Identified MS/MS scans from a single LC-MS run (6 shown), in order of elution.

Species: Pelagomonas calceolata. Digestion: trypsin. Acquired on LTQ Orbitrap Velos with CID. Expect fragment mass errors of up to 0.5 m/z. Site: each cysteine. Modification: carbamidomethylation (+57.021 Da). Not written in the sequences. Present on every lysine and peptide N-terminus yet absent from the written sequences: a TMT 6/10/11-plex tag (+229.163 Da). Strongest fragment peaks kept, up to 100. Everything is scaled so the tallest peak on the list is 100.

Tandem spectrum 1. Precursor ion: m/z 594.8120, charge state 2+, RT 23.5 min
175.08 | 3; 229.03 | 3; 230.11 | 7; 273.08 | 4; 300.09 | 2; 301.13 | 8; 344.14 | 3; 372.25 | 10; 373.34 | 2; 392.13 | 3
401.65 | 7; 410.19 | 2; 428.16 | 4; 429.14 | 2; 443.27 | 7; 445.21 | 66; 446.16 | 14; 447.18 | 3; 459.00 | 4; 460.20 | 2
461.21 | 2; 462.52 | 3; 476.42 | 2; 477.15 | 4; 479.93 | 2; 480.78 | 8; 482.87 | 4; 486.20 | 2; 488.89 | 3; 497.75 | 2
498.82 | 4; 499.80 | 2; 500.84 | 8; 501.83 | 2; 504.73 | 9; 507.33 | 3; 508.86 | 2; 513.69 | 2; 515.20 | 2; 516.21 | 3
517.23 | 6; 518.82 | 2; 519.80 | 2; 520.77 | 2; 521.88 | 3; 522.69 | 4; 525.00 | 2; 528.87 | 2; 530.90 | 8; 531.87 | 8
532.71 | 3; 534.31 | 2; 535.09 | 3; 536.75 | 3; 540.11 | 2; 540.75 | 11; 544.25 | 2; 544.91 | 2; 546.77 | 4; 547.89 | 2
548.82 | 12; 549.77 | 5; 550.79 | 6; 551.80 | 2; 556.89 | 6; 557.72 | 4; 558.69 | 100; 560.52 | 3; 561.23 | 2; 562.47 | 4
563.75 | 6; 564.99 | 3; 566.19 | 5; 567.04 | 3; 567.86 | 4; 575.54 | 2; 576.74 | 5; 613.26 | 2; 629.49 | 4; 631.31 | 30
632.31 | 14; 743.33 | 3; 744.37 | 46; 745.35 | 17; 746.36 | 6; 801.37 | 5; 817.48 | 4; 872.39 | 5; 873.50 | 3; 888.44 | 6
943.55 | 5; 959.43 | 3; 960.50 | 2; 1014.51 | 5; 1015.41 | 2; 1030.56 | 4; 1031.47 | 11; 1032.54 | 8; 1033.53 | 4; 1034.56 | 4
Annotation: 175.08 is y_1 +R | 445.21 is y_5 | 631.31 is y_7 +AD | 888.44 is y_10 +AAD | 301.13 is b_1 +A | 372.25 is b_2 +A | 443.27 is b_3 +A | 744.37 is b_6 +DAD | 801.37 is b_7 +G | 872.39 is b_8 +A | 943.55 is b_9 +A | 1014.51 is b_10 +A | 613.26 is y_7-H2O | 373.34 is b_2 isotope | 446.16 is y_5 isotope | 632.31 is y_7 isotope | 745.35 is b_6 isotope | 873.50 is b_8 isotope | 1015.41 is b_10 isotope
Matches:
1) AAADADGAAAR | high

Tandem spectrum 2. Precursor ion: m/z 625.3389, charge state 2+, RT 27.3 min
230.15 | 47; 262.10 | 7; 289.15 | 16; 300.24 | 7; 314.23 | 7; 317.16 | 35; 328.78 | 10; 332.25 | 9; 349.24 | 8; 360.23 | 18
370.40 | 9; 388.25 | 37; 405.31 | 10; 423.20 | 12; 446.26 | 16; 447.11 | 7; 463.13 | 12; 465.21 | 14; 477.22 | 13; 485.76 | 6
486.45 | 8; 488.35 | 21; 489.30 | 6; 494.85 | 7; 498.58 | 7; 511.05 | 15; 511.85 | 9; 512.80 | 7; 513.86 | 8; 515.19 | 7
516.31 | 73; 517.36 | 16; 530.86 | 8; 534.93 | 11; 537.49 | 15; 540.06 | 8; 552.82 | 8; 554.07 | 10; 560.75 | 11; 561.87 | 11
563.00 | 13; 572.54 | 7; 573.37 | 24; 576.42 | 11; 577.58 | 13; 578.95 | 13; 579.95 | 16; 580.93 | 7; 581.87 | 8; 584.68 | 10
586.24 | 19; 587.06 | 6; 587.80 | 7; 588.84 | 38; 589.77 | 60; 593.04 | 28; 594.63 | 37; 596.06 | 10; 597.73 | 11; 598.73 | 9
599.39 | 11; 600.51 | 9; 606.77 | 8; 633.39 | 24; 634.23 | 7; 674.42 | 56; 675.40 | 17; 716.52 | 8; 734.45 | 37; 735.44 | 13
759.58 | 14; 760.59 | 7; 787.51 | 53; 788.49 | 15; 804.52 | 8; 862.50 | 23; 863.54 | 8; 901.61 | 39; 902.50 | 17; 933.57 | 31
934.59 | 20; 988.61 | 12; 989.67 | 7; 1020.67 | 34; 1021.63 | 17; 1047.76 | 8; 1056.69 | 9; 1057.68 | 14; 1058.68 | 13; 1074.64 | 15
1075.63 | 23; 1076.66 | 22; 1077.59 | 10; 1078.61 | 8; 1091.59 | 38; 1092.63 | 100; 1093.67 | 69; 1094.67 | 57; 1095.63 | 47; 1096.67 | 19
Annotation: 262.10 is y_2 +SR | 349.24 is y_3 +S | 576.42 is y_5 +LN | 633.39 is y_6 +G | 734.45 is y_7 +T | 862.50 is y_8 +Q | 933.57 is y_9 +A | 317.16 is b_1 +S | 388.25 is b_2 +A | 516.31 is b_3 +Q | 674.42 is b_5 +TG | 787.51 is b_6 +L | 901.61 is b_7 +N | 988.61 is b_8 +S | 1075.63 is b_9 +S | 332.25 is y_3-NH3 | 446.26 is y_4-NH3 | 599.39 is b_4-H2O | 1057.68 is b_9-H2O | 360.23 is a_2 | 488.35 is a_3 | 517.36 is b_3 isotope | 634.23 is y_6 isotope | 675.40 is b_5 isotope | 735.44 is y_7 isotope | 788.49 is b_6 isotope | 863.54 is y_8 isotope | 902.50 is b_7 isotope | 934.59 is y_9 isotope | 989.67 is b_8 isotope
Matches:
1) SAQTGLNSSR | high

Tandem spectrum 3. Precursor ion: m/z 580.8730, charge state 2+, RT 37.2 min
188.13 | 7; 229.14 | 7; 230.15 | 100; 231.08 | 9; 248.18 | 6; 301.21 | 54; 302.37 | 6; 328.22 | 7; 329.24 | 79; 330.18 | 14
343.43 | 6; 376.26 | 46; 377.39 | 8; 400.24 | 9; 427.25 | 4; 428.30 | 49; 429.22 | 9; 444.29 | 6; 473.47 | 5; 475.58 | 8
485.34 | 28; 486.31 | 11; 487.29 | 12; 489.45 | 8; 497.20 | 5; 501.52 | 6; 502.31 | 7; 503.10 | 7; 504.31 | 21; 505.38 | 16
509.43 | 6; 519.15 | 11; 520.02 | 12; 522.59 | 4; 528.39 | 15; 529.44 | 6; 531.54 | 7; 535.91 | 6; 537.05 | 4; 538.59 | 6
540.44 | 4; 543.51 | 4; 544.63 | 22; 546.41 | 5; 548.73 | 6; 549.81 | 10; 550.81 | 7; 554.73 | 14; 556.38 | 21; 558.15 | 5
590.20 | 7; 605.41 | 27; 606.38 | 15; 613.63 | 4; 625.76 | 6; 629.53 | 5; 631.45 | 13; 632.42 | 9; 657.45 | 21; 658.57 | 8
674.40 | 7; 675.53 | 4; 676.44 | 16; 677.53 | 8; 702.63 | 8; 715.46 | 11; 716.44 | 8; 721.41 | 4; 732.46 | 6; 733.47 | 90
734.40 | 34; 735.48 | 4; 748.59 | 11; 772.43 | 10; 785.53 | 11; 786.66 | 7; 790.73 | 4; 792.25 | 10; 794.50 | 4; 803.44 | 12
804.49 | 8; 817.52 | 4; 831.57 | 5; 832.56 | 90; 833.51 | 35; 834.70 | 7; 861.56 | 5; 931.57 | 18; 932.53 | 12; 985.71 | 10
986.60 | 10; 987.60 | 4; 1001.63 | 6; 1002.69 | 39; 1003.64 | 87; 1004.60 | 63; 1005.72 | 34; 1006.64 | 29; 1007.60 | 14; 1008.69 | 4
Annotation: 376.26 is y_1 +K | 504.31 is y_2 +Q | 605.41 is y_3 +T | 676.44 is y_4 +A | 733.47 is y_5 +G | 832.56 is y_6 +V | 329.24 is b_1 +V | 428.30 is b_2 +V | 485.34 is b_3 +G | 556.38 is b_4 +A | 657.45 is b_5 +T | 785.53 is b_6 +Q | 487.29 is y_2-NH3 | 715.46 is y_5-H2O | 301.21 is a_1 | 400.24 is a_2 | 528.39 is a_4 | 377.39 is y_1 isotope | 429.22 is b_2 isotope | 658.57 is b_5 isotope | 677.53 is y_4 isotope | 734.40 is y_5 isotope | 833.51 is y_6 isotope
Matches:
1) VVGATQK | high

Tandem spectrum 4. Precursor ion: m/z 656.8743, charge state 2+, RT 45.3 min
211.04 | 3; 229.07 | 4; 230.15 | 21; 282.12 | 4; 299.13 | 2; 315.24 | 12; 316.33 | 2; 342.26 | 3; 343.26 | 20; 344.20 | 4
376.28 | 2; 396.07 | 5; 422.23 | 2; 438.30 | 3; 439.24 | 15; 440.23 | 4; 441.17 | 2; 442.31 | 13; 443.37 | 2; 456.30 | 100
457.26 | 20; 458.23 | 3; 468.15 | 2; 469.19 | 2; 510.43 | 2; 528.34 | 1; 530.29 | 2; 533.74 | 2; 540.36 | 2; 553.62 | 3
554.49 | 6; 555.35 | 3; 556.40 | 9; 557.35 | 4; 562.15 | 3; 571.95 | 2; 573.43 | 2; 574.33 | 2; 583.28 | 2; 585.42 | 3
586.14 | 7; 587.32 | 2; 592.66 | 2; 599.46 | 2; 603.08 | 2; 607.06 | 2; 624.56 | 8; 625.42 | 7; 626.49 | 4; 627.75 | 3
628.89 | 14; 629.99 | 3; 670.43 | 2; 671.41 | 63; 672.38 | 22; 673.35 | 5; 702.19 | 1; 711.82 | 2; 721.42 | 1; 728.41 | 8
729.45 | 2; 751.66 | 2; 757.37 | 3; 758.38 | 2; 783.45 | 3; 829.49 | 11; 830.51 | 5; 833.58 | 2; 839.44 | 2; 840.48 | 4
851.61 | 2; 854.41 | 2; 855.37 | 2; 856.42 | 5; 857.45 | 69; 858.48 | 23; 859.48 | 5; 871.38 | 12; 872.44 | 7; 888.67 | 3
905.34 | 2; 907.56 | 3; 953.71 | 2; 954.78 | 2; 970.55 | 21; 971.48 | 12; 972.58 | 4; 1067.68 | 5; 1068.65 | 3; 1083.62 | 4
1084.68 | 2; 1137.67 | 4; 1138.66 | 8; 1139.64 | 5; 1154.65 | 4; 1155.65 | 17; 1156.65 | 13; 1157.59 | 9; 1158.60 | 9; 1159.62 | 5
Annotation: 456.30 is y_4 | 585.42 is y_5 +E | 757.37 is y_7 +DG | 871.38 is y_8 +N | 970.55 is y_9 +V | 343.26 is b_1 +I | 442.31 is b_2 +V | 556.40 is b_3 +N | 671.41 is b_4 +D | 728.41 is b_5 +G | 857.45 is b_6 +E | 1067.68 is b_8 +PL | 1138.66 is b_9 +A | 229.07 is y_2-NH3 | 342.26 is y_3-NH3 | 438.30 is y_4-H2O | 439.24 is y_4-NH3 | 840.48 is b_6-NH3 | 315.24 is a_1 | 829.49 is a_6 | 440.23 is y_4-NH3 isotope | 443.37 is b_2 isotope | 457.26 is y_4 isotope | 557.35 is b_3 isotope | 672.38 is b_4 isotope | 729.45 is b_5 isotope | 758.38 is y_7 isotope | 858.48 is b_6 isotope | 872.44 is y_8 isotope | 971.48 is y_9 isotope | 1068.65 is b_8 isotope | 1139.64 is b_9 isotope
Matches:
1) IVNDGEPLAR | high

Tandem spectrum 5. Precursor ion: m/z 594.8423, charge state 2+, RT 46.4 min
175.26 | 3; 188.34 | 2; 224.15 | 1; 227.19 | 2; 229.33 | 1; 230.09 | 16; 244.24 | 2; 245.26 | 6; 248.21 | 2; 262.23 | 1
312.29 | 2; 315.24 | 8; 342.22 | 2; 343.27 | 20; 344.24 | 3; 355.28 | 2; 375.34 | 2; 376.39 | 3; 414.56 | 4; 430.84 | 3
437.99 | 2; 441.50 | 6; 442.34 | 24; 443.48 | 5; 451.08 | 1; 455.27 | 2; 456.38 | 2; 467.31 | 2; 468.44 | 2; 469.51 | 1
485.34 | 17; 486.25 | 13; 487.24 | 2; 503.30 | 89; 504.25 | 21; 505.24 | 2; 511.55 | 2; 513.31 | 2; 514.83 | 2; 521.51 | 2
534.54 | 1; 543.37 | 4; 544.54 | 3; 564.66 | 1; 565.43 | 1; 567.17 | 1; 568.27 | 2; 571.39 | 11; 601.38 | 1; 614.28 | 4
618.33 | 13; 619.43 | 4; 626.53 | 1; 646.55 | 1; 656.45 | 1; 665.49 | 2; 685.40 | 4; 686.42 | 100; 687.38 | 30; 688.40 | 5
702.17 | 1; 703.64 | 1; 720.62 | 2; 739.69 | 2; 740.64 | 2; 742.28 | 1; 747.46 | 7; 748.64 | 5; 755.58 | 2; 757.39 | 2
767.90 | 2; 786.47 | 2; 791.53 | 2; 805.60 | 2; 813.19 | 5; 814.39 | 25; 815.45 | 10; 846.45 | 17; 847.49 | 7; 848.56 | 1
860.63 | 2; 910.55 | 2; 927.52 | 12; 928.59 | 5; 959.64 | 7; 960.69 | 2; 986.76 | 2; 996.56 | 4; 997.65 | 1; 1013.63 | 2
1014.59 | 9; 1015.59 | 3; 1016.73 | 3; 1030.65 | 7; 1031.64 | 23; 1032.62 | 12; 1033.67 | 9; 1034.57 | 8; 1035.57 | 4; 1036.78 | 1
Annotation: 175.26 is y_1 +R | 503.30 is y_4 +QLS | 618.33 is y_5 +D | 747.46 is y_6 +E | 846.45 is y_7 +V | 343.27 is b_1 +L | 442.34 is b_2 +V | 571.39 is b_3 +E | 686.42 is b_4 +D | 814.39 is b_5 +Q | 927.52 is b_6 +L | 1014.59 is b_7 +S | 485.34 is y_4-H2O | 996.56 is b_7-H2O | 315.24 is a_1 | 543.37 is a_3 | 443.48 is b_2 isotope | 504.25 is y_4 isotope | 619.43 is y_5 isotope | 687.38 is b_4 isotope | 815.45 is b_5 isotope | 847.49 is y_7 isotope | 928.59 is b_6 isotope | 1015.59 is b_7 isotope
Matches:
1) LVEDQLSR | high

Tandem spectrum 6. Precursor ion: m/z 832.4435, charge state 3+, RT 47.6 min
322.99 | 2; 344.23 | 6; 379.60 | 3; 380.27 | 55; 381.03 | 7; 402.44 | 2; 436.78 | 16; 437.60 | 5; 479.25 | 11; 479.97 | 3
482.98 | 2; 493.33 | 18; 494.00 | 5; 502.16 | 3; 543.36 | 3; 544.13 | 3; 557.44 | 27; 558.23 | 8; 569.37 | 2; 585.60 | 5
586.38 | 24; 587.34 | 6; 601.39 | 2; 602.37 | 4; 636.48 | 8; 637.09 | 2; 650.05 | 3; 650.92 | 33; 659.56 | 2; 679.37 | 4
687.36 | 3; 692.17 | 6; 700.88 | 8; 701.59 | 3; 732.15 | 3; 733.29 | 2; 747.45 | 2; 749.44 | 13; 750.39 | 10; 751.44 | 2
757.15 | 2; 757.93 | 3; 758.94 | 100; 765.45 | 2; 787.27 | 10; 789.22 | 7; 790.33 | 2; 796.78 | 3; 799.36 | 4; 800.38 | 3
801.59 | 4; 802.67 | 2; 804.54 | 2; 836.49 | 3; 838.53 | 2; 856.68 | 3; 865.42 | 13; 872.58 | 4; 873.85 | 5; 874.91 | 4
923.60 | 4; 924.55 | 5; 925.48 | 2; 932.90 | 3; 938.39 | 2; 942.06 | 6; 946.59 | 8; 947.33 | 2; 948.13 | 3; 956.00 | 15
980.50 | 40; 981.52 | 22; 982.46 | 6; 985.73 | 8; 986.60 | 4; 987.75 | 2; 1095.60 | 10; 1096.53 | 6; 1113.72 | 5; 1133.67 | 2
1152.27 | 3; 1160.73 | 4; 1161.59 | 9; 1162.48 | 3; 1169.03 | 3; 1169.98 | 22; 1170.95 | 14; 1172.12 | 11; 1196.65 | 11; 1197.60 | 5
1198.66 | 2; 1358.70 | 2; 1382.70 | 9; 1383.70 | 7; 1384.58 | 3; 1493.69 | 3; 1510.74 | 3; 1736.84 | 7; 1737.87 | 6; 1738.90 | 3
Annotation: 402.44 is y_4 | 586.38 is y_6 +PS | 749.44 is y_7 +Y | 836.49 is y_8 +S | 923.60 is y_9 +S | 980.50 is y_10 +G | 1095.60 is y_11 +D | 1196.65 is y_12 +T | 1382.70 is y_14 +GE | 1510.74 is y_15 +Q | 1736.84 is y_17 +LI | 380.27 is b_3²⁺ +GKD | 872.58 is b_4 +L | 436.78 is b_4²⁺ | 985.73 is b_5 +I | 493.33 is b_5²⁺ | 1113.72 is b_6 +Q | 557.44 is b_6²⁺ | 787.27 is b_11²⁺ | 956.00 is b_14²⁺ +SSY | 1161.59 is b_19²⁺ | 569.37 is y_6-NH3 | 1493.69 is y_15-NH3 | 946.59 is b_14-H2O²⁺ | 865.42 is b_13-H2O²⁺ or b_13-NH3²⁺ | 587.34 is y_6 isotope | 981.52 is y_10 isotope | 986.60 is b_5 isotope | 1096.53 is y_11 isotope | 1197.60 is y_12 isotope | 1383.70 is y_14 isotope | 1737.87 is y_17 isotope
Matches:
1) GKDLIQGETDGSSYPSGGLR | high